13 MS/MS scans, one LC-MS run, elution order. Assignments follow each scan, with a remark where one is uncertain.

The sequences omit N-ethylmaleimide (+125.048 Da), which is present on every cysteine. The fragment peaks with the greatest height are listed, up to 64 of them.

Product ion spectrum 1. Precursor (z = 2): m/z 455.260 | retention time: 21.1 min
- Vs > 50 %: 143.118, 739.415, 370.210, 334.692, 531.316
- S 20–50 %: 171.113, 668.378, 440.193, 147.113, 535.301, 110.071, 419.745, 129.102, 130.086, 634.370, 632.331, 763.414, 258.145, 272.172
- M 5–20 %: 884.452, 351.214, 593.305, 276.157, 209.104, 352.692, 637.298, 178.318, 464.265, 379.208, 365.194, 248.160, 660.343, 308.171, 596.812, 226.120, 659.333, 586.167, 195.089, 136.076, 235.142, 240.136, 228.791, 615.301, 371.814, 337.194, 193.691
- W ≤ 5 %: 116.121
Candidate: AVAHGVVEK (very high)
Ions assigned: a2 (143.118), y7 (739.415), y7 2+ (370.210), y6 2+ (334.692), y5 (531.316), b2 (171.113), y6 (668.378), y1 (147.113), b6 (535.301), imm. H (110.071), y8 2+ (419.745), y1-H2O (129.102), y1-NH3 (130.086), b7 (634.370), b8 (763.414), y2-H2O (258.145), a4 (351.214), y2 (276.157), int(AH) (209.104), b4 (379.208), int(VAHG) (365.194), int(VAH) (308.171), int(HG) (195.089)

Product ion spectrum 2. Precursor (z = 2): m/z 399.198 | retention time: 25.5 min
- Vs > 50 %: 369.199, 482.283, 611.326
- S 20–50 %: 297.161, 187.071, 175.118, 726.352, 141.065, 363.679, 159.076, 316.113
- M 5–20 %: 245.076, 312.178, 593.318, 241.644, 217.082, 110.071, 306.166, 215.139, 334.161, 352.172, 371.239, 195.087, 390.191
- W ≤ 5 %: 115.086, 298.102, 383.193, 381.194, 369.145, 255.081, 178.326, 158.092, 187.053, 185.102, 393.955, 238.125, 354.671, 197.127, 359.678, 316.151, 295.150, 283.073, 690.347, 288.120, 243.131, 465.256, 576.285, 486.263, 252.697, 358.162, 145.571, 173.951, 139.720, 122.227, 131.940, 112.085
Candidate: ADELGHR (very high)
Ions assigned: y3 (369.199), y4 (482.283), y5 (611.326), y5-H2O 2+ (297.161), b2 (187.071), y1 (175.118), y6 (726.352), y6 2+ (363.679), a2 (159.076), b3 (316.113), int(DE) (245.076), y2 (312.178), y5-H2O (593.318), y4 2+ (241.644), int(DE-CO) (217.082), imm. H (110.071), y5 2+ (306.166), int(EL-CO) (215.139), y3-NH3 (352.172), int(GH) (195.087), prec-H2O 2+ (390.191), b3-H2O (298.102), y1-NH3 (158.092), y6-H2O 2+ (354.671), y2-NH3 (295.150), a3 (288.120), int(EL) (243.131), y4-NH3 (465.256), int(DEL) (358.162), imm. R-NH3 (112.085)

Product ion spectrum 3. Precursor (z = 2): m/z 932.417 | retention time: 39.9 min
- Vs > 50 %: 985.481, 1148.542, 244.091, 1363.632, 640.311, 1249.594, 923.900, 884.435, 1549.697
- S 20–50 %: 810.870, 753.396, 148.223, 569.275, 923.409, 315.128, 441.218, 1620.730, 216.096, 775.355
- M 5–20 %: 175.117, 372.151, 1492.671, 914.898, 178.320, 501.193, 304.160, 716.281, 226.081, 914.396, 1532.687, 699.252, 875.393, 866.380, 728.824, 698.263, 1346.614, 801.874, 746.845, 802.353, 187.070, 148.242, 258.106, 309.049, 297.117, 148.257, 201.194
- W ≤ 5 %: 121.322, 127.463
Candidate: NEAGENTYTMLAQHER (very high)
Ions assigned: y8 (985.481), y9 (1148.542), b2 (244.091), y11 (1363.632), y5 (640.311), y10 (1249.594), prec-NH3 2+ (923.900), y7 (884.435), y13 (1549.697), y14 2+ (810.870), y6 (753.396), y4 (569.275), prec-H2O 2+ (923.409), b3 (315.128), y3 (441.218), y14 (1620.730), a2 (216.096), y13 2+ (775.355), y1 (175.117), b4 (372.151), y12 (1492.671), b5 (501.193), y2 (304.160), b7 (716.281), b2-H2O (226.081), b7-NH3 (699.252), y15 2+ (875.393), y15-H2O 2+ (866.380), b7-H2O (698.263), y11-NH3 (1346.614), y12 2+ (746.845), y14-NH3 2+ (802.353), int(GE) (187.070), int(EAG) (258.106), b3-H2O (297.117)

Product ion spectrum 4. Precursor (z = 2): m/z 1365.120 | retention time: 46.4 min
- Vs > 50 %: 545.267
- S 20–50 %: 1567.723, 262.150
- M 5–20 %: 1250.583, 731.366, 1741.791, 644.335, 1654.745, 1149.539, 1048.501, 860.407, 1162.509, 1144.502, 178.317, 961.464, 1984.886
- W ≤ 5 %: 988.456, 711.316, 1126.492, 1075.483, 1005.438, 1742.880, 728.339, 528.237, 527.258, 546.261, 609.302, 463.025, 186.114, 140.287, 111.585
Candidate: IDISN[+0.9840]TTNQSSPGYTTSTESVPADSR (low); alternatively IDISNTTN[+0.9840]QSSPGYTTSTESVPADSR (very low); alternatively IDISNTTNQ[+0.9840]SSPGYTTSTESVPADSR (very low)
The peaks do not settle the modification site.
Ions assigned for the first candidate: y5 (545.267), y15 (1567.723), y2 (262.150), y12 (1250.583), y7 (731.366), y17 (1741.791), y6 (644.335), y16 (1654.745), y11 (1149.539), y10 (1048.501), b8 (860.407), b11 (1162.509), b11-H2O (1144.502), y9 (961.464), b9 (988.456), b10 (1075.483), b7-H2O (728.339), y5-NH3 (528.237), y5-H2O (527.258)

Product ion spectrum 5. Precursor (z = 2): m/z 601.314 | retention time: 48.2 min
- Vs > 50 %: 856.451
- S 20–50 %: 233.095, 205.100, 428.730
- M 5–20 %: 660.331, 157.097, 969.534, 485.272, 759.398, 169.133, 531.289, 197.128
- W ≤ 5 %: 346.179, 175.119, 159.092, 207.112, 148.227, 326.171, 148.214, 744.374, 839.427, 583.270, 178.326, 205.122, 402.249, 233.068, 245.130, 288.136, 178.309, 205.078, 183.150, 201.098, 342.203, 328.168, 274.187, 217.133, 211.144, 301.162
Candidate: TMLPVEEQVR (very high)
Ions assigned: y7 (856.451), b2 (233.095), a2 (205.100), y7 2+ (428.730), y5 (660.331), y8 (969.534), y8 2+ (485.272), y6 (759.398), int(PV-CO) (169.133), y4 (531.289), int(PV) (197.128), b3 (346.179), y1 (175.119), int(PVE) (326.171), y7-NH3 (839.427), int(PVEEQ) (583.270), y3 (402.249), int(ML) (245.130), int(LP-CO) (183.150), b3-H2O (328.168), y2 (274.187), int(LP) (211.144)

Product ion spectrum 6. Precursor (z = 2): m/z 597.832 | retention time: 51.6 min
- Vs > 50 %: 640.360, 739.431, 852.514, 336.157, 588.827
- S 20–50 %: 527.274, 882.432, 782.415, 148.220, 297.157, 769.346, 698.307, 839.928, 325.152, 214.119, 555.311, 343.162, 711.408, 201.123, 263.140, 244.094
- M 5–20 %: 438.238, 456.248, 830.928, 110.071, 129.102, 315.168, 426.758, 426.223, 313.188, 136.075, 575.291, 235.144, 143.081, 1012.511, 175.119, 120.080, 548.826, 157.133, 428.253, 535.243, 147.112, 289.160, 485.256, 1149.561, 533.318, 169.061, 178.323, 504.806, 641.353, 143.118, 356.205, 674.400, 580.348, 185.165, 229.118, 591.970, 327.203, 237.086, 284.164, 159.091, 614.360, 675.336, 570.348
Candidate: EGGVLVITHNR (very high)
Ions assigned: y5 (640.360), y6 (739.431), y7 (852.514), prec-H2O 2+ (588.827), y4 (527.274), b4-H2O (325.152), int(GGV) (214.119), b6 (555.311), b4 (343.162), b3 (244.094), b5-H2O (438.238), b5 (456.248), imm. H (110.071), a4 (315.168), y7 2+ (426.758), y3 (426.223), y1 (175.119), a5 (428.253), y2 (289.160), y10 2+ (533.318), b2-H2O (169.061), y9 2+ (504.806), int(GGVL) (327.203)

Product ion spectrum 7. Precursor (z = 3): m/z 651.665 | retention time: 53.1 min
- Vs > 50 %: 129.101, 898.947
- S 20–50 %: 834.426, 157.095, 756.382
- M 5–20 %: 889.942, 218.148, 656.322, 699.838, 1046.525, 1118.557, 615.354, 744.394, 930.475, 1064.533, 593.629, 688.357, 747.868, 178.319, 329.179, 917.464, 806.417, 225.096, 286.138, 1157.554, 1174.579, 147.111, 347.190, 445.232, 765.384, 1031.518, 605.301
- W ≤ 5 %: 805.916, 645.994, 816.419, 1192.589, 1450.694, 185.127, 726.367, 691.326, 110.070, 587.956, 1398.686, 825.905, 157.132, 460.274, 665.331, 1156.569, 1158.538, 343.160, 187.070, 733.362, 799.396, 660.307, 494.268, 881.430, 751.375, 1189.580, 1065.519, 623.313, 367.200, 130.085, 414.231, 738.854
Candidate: GVEGVLS[-18.0106]HQFTQNNLEAK (low); alternatively GVEGVLSHQFT[-18.0106]QNNLEAK (very low)
The peaks do not settle the modification site.
Ions assigned for the first candidate: a2 (129.101), y16 2+ (898.947), y15 2+ (834.426), b2 (157.095), y13 2+ (756.382), y16-H2O 2+ (889.942), y2 (218.148), y11-H2O 2+ (656.322), y12 2+ (699.838), y9-H2O (1046.525), y9 (1064.533), y6 (688.357), y13-NH3 2+ (747.868), y3-H2O (329.179), y8 (917.464), y14 2+ 13C (806.417), b3 (286.138), y10-H2O (1174.579), y1 (147.111), y3 (347.190), b9 2+ (445.232), y14 2+ (805.916), prec-NH3 3+ (645.994), y7 (816.419), y10 (1192.589), y12-NH3 2+ (691.326), imm. H (110.070), y12 (1398.686), y15-NH3 2+ (825.905), y4 (460.274), y11 2+ (665.331), b4 (343.160), int(EG) (187.070), y7-NH3 (799.396), y1-NH3 (130.085)

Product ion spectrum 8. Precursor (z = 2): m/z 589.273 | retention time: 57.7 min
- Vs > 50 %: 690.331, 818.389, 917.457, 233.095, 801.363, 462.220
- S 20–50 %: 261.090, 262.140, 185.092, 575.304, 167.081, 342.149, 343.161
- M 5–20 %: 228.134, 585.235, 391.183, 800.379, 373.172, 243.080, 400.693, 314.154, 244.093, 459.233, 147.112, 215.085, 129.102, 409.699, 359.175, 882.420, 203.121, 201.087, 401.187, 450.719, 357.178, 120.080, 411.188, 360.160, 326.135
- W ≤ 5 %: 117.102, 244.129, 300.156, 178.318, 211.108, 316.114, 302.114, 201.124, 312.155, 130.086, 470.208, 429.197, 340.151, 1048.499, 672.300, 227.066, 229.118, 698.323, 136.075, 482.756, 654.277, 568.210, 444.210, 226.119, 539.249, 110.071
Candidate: EMVQDIAEDK (very high)
Ions assigned: y6 (690.331), y7 (818.389), y8 (917.457), a2 (233.095), y7-NH3 (801.363), y4 (462.220), b2 (261.090), y2 (262.140), y5 (575.304), b3-H2O (342.149), int(VQD) (343.161), int(VQ) (228.134), b5-H2O (585.235), y3 (391.183), y7-H2O (800.379), y3-H2O (373.172), b2-H2O (243.080), y7-H2O 2+ (400.693), int(QD) (244.093), y8 2+ (459.233), y1 (147.112), y1-H2O (129.102), y7 2+ (409.699), int(MVQ) (359.175), int(AE) (201.087), y7-NH3 2+ (401.187), y8-NH3 2+ (450.719), int(QDI) (357.178), b3 (360.160), y2-H2O (244.129), int(DIA) (300.156), int(AED) (316.114), int(DI-CO) (201.124), y1-NH3 (130.086), b4-H2O (470.208), int(DIAE) (429.197), y9 (1048.499), int(DI) (229.118), b6-H2O (698.323), y4-H2O (444.210)

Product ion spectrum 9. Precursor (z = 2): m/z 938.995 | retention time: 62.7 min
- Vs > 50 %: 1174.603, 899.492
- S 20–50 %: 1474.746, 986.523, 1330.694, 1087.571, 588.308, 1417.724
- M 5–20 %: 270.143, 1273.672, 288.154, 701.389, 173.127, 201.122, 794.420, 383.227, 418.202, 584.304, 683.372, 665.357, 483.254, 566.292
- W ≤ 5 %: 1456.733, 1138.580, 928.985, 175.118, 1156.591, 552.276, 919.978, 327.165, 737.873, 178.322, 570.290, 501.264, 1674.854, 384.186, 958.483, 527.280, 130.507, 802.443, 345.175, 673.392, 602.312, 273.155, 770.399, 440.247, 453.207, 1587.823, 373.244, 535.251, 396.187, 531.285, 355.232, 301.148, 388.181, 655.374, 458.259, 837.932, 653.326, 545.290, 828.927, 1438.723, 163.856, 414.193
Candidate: SLSIGSGVSTSPTIGLNER selected as M+2 (very high)
Ions assigned: b13 (1174.603), y8 (899.492), y15 (1474.746), y9 (986.523), y13 (1330.694), y10 (1087.571), y5 (588.308), y14 (1417.724), b3-H2O (270.143), y12 (1273.672), b3 (288.154), b8 (701.389), a2 (173.127), b2 (201.122), y16 2+ (794.420), b4-H2O (383.227), y3 (418.202), b7-H2O (584.304), b8-H2O (683.372), y15-H2O (1456.733), prec-H2O 2+ (928.985), y1 (175.118), b13-H2O (1156.591), y15 2+ (737.873), y5-H2O (570.290), y17 (1674.854), b11-H2O (958.483), b6-H2O (527.280), y7 (802.443), int(SIGS) (345.175), b7 (602.312), b9-H2O (770.399), b5-H2O (440.247), y16 (1587.823), y4 (531.285), int(GSGV) (301.148), b5 (458.259), y17 2+ (837.932), b6 (545.290), y17-H2O 2+ (828.927)

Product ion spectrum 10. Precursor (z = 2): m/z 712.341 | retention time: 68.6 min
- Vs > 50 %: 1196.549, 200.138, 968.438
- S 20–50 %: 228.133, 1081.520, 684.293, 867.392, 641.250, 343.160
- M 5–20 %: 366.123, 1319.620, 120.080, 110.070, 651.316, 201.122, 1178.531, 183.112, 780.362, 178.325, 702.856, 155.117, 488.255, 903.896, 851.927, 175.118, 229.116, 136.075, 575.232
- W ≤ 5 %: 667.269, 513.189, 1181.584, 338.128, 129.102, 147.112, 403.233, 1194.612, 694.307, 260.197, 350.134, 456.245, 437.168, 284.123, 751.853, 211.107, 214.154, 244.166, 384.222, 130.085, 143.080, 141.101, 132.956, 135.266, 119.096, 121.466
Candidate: NLDLTSEYCLK (very high)
Ions assigned: y9 (1196.549), a2 (200.138), y7 (968.438), b2 (228.133), y8 (1081.520), y6 (867.392), b3 (343.160), y4 (651.316), int(LD-CO) (201.122), y9-H2O (1178.531), y5 (780.362), y3 (488.255), int(LD) (229.116), imm. Y (136.075), y1-H2O (129.102), y1 (147.112), y2 (260.197), b4 (456.245), b2-NH3 (211.107), y1-NH3 (130.085)

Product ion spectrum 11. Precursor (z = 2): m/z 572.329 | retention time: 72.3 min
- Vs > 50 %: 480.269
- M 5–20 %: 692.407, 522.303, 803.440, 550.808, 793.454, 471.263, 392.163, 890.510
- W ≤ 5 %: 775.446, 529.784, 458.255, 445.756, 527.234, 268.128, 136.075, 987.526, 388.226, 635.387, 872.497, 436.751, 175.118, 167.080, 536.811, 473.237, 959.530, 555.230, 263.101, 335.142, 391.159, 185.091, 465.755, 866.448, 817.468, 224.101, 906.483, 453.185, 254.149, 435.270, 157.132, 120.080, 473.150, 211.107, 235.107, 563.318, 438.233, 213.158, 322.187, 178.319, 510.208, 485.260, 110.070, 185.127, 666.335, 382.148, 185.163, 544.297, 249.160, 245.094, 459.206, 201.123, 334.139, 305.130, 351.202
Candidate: ALS[-18.0106]PTGLSLFR (high)
Ions assigned: y9 2+ (480.269), y6 (692.407), y4 (522.303), y7 (793.454), y9-H2O 2+ (471.263), y8 (890.510), y7-H2O (775.446), y8 2+ (445.756), int(S[-18.0106]PT) (268.128), y7-H2O 2+ (388.226), y5 (635.387), y8-H2O (872.497), y8-H2O 2+ (436.751), y1 (175.118), int(S[-18.0106]P) (167.080), y10 2+ (536.811), y9 (959.530), b3 (254.149), y3 (435.270), a2 (157.132), imm. F (120.080), prec-H2O 2+ (563.318), y2 (322.187), b2 (185.127), int(LS) (201.123), b4 (351.202)

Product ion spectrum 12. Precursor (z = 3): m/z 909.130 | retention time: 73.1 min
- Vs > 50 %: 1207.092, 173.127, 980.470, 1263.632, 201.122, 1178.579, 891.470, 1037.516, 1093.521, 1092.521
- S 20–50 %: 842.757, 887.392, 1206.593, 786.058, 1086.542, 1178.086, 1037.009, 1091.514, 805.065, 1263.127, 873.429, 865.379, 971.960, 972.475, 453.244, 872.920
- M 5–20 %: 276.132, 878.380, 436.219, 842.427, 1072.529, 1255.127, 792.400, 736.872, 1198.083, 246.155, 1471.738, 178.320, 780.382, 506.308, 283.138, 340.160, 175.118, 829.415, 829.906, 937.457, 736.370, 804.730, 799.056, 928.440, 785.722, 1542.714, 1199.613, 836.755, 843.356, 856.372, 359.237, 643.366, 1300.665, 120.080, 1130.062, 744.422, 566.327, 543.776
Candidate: TVLGPNAISQSWGNTINNNTHFIAR (very high)
Ions assigned: y22 2+ 13C (1207.092), a2 (173.127), y17 2+ (980.470), y23 2+ 13C (1263.632), b2 (201.122), y21 2+ 13C (1178.579), y18 2+ 13C (1037.516), y23 3+ 13C (842.757), y22 2+ (1206.593), y9 (1086.542), y21 2+ (1178.086), y18 2+ (1037.009), y22 3+ 13C (805.065), y23 2+ (1263.127), y15 2+ 13C (873.429), y17-NH3 2+ (971.960), y15 2+ (872.920), y23 3+ (842.427), y19 2+ (1072.529), y13 2+ 13C (736.872), y22-NH3 2+ (1198.083), y2 (246.155), y13 (1471.738), y4 (506.308), int(PNA) (283.138), int(GPNA) (340.160), y1 (175.118), y14 2+ (829.415), y13 2+ (736.370), y22 3+ (804.730), y16-NH3 2+ (928.440), y10 (1199.613), y3 (359.237), y5 (643.366), y11 (1300.665), imm. F (120.080), y6 (744.422), y9 2+ (543.776)

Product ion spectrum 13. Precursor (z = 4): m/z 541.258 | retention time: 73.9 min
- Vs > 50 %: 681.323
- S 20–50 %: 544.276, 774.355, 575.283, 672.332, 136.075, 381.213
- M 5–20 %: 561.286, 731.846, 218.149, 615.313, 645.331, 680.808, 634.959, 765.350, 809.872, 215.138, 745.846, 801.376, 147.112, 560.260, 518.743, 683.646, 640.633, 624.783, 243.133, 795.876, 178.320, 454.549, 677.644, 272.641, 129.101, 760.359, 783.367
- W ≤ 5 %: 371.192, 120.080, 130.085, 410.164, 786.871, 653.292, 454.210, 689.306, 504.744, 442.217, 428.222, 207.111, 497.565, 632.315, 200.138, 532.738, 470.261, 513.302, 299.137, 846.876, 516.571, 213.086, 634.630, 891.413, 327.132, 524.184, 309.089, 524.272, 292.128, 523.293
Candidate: LEQVFANPVLPDEGAYYAK and a calcium ion in place of two protons (+37.947 Da), position not fixed by the fragments (high)
Ions assigned: y4 (544.276), y6 (672.332), imm. Y (136.075), y3 (381.213), y2 (218.149), y5 (615.313), y12 2+ (680.808), a2 (215.138), y7 (801.376), y1 (147.112), b2 (243.133), y4 2+ (272.641), y1-H2O (129.101), y7-H2O (783.367), b3 (371.192), imm. F (120.080), y1-NH3 (130.085), y2-H2O (200.138), b4 (470.261), y15 2+ (846.876), int(GAY) (292.128)

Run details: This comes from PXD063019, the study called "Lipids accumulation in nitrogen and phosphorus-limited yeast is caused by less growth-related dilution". Species in the dataset: Yarrowia lipolytica and Rhodotorula toruloides. The sample: strain: IFO0880; material: cells; method: label-free data-dependent acquisition, Orbitrap Fusion Lumos. The peptides result from digestion with trypsin. For these spectra the fragmentation method was HCD.